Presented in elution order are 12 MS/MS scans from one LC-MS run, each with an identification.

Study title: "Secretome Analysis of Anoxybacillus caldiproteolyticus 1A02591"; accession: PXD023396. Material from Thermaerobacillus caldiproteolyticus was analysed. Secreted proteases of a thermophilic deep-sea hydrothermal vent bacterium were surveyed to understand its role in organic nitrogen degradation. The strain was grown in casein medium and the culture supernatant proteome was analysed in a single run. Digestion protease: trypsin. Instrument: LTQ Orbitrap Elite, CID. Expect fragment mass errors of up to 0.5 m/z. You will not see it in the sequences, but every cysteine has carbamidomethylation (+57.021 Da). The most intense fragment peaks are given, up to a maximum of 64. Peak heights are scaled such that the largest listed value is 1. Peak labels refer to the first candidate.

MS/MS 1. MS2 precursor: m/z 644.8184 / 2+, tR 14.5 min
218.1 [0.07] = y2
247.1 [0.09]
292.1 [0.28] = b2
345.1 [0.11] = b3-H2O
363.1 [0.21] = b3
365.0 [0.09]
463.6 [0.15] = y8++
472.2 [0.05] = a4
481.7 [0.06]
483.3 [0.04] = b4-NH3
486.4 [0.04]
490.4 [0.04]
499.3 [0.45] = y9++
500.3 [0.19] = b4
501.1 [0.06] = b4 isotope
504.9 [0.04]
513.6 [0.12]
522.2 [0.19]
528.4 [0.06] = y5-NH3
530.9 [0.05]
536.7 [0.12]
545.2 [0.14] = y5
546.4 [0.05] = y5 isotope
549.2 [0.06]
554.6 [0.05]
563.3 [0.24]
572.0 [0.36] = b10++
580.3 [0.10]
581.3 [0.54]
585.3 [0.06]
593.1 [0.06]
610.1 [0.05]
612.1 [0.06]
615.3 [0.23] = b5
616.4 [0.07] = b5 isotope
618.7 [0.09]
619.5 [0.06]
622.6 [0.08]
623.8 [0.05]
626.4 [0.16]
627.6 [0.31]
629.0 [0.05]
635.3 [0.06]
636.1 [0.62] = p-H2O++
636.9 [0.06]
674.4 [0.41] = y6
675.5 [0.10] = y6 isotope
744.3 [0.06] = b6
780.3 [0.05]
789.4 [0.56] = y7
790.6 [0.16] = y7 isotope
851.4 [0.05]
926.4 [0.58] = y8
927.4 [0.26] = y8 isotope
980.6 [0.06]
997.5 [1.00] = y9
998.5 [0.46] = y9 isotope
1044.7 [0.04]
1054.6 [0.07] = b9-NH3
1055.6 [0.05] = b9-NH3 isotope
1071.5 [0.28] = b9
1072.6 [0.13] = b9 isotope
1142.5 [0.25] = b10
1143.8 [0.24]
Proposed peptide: YKAHDENNVAK, confident
Modified residues: none
Error: +1.2 ppm
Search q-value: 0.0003
Taxon: Thermaerobacillus caldiproteolyticus
Residues the ladder does not order: Y1-K2, N7-V9

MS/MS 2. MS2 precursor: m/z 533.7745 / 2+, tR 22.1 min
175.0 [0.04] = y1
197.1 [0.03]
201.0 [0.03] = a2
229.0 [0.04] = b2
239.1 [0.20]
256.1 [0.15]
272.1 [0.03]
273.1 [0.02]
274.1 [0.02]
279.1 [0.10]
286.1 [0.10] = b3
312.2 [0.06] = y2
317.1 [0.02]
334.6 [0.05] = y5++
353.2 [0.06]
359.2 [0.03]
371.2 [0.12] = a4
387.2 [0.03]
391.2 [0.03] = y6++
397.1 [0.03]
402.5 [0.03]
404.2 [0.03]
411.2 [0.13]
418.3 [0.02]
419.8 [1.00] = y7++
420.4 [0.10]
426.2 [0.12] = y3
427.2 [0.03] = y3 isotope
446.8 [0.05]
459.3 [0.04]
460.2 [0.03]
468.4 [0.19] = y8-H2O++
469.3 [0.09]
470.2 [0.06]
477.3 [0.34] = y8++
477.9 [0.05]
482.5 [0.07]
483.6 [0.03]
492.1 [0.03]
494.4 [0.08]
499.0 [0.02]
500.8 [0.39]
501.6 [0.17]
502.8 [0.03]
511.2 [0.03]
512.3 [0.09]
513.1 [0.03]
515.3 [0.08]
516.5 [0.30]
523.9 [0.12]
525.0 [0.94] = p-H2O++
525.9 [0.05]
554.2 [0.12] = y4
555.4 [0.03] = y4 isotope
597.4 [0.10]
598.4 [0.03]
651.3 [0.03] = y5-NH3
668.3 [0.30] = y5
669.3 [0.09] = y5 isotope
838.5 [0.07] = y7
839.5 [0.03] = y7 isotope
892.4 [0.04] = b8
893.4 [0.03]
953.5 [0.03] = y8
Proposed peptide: IDGLNQNHR, confident
Modified residues: none
Error: +2.7 ppm
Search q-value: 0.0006
Taxon: Thermaerobacillus caldiproteolyticus
Residues the ladder does not order: none

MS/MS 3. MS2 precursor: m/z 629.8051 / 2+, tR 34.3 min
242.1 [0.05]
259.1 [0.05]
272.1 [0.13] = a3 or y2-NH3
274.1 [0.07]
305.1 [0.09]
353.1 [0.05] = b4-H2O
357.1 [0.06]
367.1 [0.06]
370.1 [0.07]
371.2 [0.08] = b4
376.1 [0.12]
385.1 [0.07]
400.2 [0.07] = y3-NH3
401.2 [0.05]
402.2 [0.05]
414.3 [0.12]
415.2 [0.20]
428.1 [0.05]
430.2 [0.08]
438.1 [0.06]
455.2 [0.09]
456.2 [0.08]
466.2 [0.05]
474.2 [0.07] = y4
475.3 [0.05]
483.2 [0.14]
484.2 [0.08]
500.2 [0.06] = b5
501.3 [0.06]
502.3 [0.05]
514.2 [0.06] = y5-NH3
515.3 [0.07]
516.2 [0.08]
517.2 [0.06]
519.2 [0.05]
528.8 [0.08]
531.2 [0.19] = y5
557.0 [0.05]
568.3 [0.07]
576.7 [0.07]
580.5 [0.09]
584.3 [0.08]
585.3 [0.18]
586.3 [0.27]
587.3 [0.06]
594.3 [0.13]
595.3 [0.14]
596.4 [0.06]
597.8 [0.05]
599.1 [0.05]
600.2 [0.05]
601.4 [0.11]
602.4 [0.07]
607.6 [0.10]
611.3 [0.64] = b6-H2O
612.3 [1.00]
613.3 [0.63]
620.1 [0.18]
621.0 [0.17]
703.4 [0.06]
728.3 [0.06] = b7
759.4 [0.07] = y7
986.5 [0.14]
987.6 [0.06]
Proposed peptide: IDAAEEVGGQNR, fairly confident
Modified residues: none
Error: +0.6 ppm
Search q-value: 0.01
Taxon: Thermaerobacillus caldiproteolyticus
Residues the ladder does not order: I1-A4, E6-V7, G9-R12

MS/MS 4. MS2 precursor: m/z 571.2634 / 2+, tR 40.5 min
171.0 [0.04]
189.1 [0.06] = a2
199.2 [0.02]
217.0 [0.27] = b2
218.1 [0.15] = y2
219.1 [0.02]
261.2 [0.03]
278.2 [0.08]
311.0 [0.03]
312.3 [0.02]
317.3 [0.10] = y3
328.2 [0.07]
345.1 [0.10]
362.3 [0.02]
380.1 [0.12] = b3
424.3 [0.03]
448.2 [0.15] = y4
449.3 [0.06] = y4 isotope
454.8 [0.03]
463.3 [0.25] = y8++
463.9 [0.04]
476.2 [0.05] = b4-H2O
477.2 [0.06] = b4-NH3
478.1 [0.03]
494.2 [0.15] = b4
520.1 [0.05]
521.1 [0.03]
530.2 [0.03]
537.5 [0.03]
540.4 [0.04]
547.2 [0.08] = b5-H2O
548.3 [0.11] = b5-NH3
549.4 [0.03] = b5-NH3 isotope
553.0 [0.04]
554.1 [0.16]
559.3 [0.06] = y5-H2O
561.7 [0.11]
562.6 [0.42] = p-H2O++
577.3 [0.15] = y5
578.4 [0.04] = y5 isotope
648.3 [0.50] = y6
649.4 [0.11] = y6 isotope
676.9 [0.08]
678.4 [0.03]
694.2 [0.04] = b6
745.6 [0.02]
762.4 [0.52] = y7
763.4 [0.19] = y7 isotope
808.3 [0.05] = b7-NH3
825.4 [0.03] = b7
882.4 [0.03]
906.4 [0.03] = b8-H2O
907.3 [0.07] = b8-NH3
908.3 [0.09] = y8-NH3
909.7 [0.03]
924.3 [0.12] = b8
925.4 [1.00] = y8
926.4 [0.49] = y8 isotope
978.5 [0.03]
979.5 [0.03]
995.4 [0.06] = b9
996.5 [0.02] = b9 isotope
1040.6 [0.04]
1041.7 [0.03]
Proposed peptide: TDYNAEMVAK, confident
Modified residues: none
Error: +0.1 ppm
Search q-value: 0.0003
Taxon: Thermaerobacillus caldiproteolyticus
Residues the ladder does not order: T1-D2

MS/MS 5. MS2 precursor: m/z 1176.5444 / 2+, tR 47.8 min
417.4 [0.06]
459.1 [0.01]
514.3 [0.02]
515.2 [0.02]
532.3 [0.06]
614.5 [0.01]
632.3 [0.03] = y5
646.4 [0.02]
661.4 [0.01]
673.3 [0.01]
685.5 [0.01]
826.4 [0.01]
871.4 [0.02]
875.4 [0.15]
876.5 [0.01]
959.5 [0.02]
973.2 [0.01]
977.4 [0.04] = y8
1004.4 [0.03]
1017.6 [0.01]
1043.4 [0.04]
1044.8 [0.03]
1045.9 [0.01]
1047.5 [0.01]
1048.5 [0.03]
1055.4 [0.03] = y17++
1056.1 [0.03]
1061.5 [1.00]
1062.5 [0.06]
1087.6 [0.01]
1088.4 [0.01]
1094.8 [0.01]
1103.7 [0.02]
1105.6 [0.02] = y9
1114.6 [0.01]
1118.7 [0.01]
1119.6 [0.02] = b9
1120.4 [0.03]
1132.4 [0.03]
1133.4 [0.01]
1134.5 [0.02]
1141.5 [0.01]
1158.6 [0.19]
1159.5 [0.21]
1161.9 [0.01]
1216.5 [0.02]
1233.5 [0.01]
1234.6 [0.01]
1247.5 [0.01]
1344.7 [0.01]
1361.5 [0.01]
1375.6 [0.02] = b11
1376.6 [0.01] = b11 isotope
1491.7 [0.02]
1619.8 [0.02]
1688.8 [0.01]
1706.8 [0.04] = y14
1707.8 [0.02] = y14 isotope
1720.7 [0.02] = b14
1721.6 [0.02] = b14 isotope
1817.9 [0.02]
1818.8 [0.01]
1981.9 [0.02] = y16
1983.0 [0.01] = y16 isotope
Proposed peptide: IEKFQSEEQQQTEDELQDK, fairly confident
Modified residues: none
Error: -0.9 ppm
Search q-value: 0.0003
Taxon: Bos taurus
Residues the ladder does not order: I1-E2, F4-Q5, S6-Q9, T12-D14, E15-K19

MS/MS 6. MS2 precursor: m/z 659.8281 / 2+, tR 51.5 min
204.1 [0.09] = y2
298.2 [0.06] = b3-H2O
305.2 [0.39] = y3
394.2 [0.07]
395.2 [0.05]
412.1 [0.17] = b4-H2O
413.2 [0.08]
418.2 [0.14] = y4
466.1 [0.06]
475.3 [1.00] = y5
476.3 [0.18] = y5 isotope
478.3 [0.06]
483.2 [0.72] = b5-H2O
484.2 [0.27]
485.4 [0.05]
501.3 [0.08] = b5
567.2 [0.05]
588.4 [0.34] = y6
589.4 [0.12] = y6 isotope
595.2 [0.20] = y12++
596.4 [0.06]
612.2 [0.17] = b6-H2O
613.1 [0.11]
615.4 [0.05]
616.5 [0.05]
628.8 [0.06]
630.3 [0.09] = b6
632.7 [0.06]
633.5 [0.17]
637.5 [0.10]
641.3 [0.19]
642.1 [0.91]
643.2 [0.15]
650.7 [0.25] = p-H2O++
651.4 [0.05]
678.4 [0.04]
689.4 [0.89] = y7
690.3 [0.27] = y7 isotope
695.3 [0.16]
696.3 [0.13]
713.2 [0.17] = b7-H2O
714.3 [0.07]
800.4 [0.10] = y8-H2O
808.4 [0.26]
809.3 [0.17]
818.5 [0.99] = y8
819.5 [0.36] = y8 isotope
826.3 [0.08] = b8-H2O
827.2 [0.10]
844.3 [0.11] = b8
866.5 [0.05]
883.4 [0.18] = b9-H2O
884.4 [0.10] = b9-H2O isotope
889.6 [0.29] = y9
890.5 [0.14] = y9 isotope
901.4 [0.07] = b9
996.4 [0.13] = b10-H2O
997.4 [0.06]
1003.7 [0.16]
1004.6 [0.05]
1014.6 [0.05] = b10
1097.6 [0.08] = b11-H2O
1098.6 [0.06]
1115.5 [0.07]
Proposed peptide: EGENAETLGLTGK, confident
Modified residues: none
Error: +0.3 ppm
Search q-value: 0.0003
Taxon: Thermaerobacillus caldiproteolyticus
Residues the ladder does not order: G2-N4, G12-K13

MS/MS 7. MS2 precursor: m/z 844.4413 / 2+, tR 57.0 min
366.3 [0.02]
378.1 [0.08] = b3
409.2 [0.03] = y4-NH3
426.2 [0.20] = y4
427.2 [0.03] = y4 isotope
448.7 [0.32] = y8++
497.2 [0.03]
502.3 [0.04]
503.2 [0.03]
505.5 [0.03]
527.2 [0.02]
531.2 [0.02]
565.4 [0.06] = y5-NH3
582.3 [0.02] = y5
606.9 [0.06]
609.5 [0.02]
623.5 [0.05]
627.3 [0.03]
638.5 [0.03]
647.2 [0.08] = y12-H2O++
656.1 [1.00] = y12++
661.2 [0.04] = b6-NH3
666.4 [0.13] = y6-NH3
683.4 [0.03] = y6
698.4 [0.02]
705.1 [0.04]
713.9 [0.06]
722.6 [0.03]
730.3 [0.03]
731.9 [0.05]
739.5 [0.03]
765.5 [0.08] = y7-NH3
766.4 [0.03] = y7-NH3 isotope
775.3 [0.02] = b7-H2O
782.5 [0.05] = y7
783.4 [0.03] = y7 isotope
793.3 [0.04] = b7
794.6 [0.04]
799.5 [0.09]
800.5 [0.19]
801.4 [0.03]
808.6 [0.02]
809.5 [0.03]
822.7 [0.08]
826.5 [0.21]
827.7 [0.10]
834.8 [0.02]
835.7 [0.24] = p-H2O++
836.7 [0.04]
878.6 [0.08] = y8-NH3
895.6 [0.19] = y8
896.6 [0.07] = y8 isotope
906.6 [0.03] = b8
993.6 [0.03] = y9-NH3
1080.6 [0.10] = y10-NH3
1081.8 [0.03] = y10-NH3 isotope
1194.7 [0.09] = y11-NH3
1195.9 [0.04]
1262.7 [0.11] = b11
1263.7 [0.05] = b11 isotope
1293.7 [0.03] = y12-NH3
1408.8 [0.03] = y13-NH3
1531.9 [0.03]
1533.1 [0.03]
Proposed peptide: VYDVNSDLVTRPGPR, confident
Modified residues: none
Error: -0.5 ppm
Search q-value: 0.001
Taxon: Thermaerobacillus caldiproteolyticus
Residues the ladder does not order: V1-D3, V4-D7, P12-R15

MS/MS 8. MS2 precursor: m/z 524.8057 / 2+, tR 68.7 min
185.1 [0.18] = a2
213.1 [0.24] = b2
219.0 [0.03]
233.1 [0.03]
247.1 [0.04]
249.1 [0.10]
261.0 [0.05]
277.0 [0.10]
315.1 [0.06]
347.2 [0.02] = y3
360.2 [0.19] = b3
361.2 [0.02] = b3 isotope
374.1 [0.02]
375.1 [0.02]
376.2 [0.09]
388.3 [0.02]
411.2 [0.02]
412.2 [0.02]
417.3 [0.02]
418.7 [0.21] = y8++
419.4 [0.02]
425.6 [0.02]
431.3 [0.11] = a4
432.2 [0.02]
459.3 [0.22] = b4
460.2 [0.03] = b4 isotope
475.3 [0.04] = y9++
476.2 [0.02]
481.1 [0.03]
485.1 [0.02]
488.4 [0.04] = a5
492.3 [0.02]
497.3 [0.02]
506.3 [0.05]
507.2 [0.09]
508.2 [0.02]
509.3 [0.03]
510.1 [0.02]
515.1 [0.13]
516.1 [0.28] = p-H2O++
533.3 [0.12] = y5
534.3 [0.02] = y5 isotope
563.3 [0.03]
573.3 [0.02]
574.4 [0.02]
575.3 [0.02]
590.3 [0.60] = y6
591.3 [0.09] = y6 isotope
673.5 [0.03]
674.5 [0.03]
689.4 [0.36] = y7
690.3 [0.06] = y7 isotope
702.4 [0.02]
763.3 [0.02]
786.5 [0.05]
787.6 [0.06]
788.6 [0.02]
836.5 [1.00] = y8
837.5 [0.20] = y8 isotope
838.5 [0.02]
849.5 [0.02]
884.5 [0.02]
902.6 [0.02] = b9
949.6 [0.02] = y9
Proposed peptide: VLFVGGETVK, confident
Modified residues: none
Error: +0.4 ppm
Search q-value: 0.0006
Taxon: Thermaerobacillus caldiproteolyticus
Residues the ladder does not order: G6-E7, T8-V9

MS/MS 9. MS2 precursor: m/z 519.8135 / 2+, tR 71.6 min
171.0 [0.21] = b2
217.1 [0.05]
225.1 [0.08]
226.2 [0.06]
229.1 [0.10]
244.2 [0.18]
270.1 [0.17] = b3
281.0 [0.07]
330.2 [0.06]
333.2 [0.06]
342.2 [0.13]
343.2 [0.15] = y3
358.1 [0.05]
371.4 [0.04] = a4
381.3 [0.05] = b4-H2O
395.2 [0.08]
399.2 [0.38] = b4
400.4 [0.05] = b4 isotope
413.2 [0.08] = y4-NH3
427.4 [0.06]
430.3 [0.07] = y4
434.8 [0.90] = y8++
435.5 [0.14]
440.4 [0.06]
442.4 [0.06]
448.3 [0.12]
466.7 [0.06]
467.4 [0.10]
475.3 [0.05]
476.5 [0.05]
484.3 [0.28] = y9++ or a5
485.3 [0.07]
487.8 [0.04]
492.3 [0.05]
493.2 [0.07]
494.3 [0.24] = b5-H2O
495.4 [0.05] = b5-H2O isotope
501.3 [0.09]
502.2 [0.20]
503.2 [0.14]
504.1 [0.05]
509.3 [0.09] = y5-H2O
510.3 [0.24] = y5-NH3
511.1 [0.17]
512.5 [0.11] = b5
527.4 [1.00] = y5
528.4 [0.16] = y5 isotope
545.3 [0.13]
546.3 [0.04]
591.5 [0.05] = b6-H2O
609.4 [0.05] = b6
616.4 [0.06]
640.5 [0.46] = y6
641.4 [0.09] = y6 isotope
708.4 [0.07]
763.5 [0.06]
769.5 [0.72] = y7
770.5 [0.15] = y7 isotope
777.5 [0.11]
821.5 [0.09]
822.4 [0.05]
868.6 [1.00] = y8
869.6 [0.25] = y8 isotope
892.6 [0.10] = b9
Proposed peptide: AVVEIPSPVK, confident
Modified residues: none
Error: +0.3 ppm
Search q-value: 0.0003
Taxon: Thermaerobacillus caldiproteolyticus
Residues the ladder does not order: A1-V2, P8-V9

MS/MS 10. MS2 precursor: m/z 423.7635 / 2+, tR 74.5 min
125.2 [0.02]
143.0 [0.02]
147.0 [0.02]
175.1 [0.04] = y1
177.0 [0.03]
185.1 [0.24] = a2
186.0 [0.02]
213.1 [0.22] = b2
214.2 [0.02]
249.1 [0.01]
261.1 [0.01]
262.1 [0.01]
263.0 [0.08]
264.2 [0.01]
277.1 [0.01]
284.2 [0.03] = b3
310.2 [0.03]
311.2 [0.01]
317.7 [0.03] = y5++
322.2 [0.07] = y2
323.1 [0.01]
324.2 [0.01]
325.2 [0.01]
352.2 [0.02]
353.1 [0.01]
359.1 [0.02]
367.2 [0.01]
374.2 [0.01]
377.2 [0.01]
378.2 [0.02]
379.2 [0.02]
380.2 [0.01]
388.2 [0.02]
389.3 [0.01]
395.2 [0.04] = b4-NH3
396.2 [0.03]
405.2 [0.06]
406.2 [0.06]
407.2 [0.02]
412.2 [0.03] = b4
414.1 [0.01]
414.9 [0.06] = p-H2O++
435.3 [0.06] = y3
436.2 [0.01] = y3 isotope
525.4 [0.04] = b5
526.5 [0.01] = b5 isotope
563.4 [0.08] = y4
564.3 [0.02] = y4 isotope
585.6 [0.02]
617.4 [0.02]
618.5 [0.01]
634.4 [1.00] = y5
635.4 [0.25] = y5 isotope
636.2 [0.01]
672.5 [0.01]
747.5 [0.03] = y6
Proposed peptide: VIAQLFR, confident
Modified residues: none
Error: +0.1 ppm
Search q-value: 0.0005
Taxon: Thermaerobacillus caldiproteolyticus
Residues the ladder does not order: none

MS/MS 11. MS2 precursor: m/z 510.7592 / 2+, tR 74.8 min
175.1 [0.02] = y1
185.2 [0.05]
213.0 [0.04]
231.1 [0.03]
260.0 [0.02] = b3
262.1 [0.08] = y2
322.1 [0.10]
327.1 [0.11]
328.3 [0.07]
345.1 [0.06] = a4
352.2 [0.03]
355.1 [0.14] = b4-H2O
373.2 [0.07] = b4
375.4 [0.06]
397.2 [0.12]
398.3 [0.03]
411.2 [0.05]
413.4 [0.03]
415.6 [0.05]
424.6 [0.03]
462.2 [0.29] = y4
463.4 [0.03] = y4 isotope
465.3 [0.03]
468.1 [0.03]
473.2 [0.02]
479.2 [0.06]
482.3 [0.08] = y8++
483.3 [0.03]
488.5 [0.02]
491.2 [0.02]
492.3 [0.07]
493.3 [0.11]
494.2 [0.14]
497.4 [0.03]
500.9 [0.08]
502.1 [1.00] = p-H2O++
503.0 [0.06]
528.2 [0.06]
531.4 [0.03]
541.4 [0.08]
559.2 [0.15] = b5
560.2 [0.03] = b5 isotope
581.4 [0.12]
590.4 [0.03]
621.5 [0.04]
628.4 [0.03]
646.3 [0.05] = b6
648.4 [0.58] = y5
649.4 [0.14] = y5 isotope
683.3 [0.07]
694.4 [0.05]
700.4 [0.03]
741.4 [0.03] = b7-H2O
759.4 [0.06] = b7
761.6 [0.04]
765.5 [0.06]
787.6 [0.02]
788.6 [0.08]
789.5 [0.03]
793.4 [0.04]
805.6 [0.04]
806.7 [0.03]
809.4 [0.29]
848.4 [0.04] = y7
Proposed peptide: GDSLWSISR, confident
Modified residues: none
Error: +0.2 ppm
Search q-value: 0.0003
Taxon: Thermaerobacillus caldiproteolyticus
Residues the ladder does not order: none

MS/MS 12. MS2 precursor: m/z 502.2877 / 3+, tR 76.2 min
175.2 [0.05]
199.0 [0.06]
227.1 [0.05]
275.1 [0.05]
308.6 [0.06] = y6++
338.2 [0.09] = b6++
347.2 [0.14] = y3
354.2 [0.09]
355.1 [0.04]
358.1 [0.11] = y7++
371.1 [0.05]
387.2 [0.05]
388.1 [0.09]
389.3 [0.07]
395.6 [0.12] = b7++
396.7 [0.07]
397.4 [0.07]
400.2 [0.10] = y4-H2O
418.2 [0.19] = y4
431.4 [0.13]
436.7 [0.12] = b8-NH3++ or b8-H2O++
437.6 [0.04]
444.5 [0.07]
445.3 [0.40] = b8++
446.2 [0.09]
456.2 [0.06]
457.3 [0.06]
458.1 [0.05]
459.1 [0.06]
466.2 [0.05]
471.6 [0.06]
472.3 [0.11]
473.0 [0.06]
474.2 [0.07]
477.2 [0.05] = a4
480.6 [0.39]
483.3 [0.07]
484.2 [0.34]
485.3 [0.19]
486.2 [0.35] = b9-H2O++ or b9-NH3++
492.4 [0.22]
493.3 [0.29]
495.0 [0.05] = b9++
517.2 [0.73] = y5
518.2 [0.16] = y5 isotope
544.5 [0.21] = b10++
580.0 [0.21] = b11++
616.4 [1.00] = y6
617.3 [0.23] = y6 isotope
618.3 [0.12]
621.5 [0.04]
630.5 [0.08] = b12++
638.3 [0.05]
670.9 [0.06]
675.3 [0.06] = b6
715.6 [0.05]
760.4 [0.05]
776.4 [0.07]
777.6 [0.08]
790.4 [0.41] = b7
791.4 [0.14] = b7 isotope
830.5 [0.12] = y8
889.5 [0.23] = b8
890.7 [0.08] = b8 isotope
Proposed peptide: RYANIGDVVVATVK, confident
Modified residues: none
Error: +0.2 ppm
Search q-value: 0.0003
Taxon: Thermaerobacillus caldiproteolyticus
Residues the ladder does not order: R1-G6, V13-K14